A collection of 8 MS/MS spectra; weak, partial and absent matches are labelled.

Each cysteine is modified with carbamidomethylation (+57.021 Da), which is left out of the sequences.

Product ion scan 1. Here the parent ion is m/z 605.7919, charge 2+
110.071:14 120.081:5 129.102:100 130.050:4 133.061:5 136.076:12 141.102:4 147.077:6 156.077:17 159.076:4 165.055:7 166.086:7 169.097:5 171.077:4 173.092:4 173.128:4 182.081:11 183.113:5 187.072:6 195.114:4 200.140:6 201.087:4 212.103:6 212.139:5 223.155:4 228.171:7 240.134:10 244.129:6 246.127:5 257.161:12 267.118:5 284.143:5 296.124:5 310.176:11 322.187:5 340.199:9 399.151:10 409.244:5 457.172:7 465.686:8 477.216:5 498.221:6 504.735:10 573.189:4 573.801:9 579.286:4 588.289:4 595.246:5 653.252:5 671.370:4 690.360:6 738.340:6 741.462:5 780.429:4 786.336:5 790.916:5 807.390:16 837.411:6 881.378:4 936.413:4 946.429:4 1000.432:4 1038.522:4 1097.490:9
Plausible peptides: unassigned

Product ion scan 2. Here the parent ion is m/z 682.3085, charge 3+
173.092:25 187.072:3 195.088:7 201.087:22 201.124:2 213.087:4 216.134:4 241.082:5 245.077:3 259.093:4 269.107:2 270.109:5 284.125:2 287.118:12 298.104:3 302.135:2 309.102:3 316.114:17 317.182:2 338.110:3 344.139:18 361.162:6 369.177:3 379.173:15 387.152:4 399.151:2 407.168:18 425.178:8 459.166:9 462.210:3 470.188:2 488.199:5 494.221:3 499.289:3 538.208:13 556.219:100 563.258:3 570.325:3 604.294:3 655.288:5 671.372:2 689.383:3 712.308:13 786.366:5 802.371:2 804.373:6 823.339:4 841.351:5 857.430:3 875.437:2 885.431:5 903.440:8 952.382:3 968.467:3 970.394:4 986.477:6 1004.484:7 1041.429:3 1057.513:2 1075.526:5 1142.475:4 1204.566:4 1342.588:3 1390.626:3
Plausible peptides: no peptide assigned

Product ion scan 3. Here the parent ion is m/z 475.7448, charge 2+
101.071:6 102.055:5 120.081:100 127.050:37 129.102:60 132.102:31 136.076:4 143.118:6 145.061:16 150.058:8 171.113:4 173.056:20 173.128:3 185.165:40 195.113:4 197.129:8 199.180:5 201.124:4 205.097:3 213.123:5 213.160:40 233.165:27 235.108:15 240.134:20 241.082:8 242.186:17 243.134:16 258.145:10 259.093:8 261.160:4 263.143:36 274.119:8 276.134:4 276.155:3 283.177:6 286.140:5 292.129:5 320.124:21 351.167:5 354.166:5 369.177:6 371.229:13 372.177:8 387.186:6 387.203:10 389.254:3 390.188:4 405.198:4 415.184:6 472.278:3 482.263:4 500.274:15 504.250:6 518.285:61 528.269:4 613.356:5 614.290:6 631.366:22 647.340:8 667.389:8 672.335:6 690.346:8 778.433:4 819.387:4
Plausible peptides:
#1 GDFIKEEL, 98%
Formula: C43H67N9O15
Calculated mass: 949.4757 Da
Precursor error: -0.6 ppm
Explained intensity: 55%
Species: Caenorhabditis elegans
Peak annotations: 102.055 [imm. E]; 120.081 [imm. F]; 132.102 [y1]; 145.061 [a2]; 173.056 [b2]; 233.165 [int(FI-CO)]; 240.134 [int(KE-H2O)]; 241.082 [int(EE-H2O)]; 242.186 [int(IK)]; 243.134 [y2-H2O]; 258.145 [int(KE)]; 259.093 [int(EE)]; 261.160 [int(FI)]; 292.129 [a3]; 320.124 [b3]; 369.177 [int(KEE-H2O)]; 371.229 [int(IKE)]; 372.177 [y3-H2O]; 387.186 [int(KEE)]; 389.254 [int(FIK)]; 390.188 [y3]; 500.274 [y4-H2O]; 518.285 [y4]; 613.356 [y5-H2O]; 631.366 [y5]; 672.335 [b6-H2O]; 690.346 [b6]; 778.433 [y6]; 819.387 [b7]

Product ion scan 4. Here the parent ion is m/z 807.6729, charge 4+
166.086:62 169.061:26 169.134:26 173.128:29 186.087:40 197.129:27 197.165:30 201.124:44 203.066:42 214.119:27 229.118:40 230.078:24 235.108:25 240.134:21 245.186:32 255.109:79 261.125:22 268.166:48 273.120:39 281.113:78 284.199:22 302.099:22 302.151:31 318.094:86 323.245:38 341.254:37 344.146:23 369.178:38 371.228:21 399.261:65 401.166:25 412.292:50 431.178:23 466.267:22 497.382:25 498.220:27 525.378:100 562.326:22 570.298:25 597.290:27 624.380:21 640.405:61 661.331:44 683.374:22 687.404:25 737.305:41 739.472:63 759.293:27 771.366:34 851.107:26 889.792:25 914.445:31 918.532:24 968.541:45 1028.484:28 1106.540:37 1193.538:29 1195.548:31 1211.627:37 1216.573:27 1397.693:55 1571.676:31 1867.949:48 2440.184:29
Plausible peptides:
#1 KLVAIDVNDENADKLNDIDDVEKVYPGLL, 90%
Formula: C142H231N35O50
Calculated mass: 3226.6609 Da
Precursor error: +0.5 ppm
Explained intensity: 34%
Species: Caenorhabditis elegans
Peak annotations: 245.186 [y2]; 268.166 [int(PGL)]; 284.199 [y3-H2O]; 323.245 [b3-H2O]; 341.254 [b3]; 344.146 [int(DID)]; 399.261 [y4]; 412.292 [b4]; 497.382 [a5]; 525.378 [b5]; 562.326 [y5]; 640.405 [b6]; 739.472 [b7]; 918.532 [y8]; 968.541 [b9]; 1211.627 [b11]; 1397.693 [b13]; 1867.949 [b17]

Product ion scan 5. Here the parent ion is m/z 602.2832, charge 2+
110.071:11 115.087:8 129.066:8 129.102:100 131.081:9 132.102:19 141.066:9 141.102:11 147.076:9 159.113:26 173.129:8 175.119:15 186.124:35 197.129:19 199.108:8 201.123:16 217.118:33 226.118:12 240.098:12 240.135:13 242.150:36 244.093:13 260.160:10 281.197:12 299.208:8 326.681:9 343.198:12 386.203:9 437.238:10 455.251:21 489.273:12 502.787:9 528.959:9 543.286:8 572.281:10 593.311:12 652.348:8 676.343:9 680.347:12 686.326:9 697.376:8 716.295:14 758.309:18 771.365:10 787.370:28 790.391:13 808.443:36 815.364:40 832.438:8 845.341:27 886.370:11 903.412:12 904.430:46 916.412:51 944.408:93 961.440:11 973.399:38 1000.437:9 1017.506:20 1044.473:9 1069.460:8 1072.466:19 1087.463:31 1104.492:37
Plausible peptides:
#1 VSNDRNEEQL, 99%
Formula: C47H78N16O21
Calculated mass: 1202.5527 Da
Precursor error: -0.7 ppm
Explained intensity: 37%
Species: Caenorhabditis elegans
Peak annotations: 132.102 [y1]; 159.113 [a2]; 242.150 [y2-H2O]; 260.160 [y2]; 572.281 [b5]; 686.326 [b6]; 771.365 [y6-NH3]; 787.370 [a7]; 815.364 [b7]; 903.412 [y7]; 916.412 [a8]; 944.408 [b8]; 1000.437 [y8-NH3]; 1044.473 [a9]; 1072.466 [b9]; 1087.463 [y9-NH3]; 1104.492 [y9]

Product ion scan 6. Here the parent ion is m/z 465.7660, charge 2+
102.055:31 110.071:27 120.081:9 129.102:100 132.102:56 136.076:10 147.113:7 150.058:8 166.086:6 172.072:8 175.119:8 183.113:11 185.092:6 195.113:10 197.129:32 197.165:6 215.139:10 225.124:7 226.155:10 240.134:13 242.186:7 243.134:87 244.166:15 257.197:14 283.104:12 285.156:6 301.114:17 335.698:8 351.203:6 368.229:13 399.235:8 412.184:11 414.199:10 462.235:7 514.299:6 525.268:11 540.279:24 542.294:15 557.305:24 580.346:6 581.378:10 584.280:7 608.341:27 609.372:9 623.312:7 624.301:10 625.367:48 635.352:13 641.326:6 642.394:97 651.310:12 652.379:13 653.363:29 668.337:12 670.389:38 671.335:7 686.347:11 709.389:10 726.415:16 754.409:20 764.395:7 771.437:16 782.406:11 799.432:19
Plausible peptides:
#1 KKEGNLEL, 70%
Peak annotations: 102.055 [imm. E]; 132.102 [y1]; 243.134 [y2-H2O]; 257.197 [b2]; 283.104 [int(EGN-H2O)]; 285.156 [int(GNL)]; 301.114 [int(EGN)]; 335.698 [b6 2+]; 368.229 [b3-H2O]; 414.199 [int(EGNL)]; 540.279 [b5-NH3]; 557.305 [b5]; 642.394 [a6]; 652.379 [b6-H2O]; 653.363 [b6-NH3]; 670.389 [b6]; 771.437 [a7]; 782.406 [b7-NH3]; 799.432 [b7]

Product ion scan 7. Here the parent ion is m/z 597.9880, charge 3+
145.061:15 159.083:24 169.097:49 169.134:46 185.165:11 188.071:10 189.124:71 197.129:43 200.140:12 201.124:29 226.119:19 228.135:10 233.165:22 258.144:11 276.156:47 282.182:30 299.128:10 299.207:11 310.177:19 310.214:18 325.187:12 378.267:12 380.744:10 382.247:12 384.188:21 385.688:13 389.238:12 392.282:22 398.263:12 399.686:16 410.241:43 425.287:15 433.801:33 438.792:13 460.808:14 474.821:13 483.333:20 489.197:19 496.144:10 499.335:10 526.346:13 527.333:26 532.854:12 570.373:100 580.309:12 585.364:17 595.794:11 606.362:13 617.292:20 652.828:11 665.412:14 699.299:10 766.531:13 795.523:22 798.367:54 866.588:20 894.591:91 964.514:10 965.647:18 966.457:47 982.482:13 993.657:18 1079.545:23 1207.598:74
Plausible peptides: no peptide assigned

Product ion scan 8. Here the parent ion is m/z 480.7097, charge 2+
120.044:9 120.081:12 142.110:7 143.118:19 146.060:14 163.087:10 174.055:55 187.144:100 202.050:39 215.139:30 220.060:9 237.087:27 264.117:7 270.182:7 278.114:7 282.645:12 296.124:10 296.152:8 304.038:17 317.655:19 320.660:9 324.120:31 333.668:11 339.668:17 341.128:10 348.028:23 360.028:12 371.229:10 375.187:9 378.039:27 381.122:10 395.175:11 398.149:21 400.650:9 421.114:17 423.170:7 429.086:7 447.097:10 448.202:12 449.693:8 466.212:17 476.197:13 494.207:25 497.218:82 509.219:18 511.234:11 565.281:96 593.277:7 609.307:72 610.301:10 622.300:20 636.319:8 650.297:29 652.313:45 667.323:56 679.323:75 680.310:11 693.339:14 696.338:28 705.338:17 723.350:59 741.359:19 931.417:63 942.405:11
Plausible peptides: none found

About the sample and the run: The origin of the sample is Caenorhabditis elegans. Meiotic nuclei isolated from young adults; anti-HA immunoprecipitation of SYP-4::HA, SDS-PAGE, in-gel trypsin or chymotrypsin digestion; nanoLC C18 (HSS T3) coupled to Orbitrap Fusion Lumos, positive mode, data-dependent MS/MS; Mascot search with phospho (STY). Digestion of the proteins employed chymotrypsin.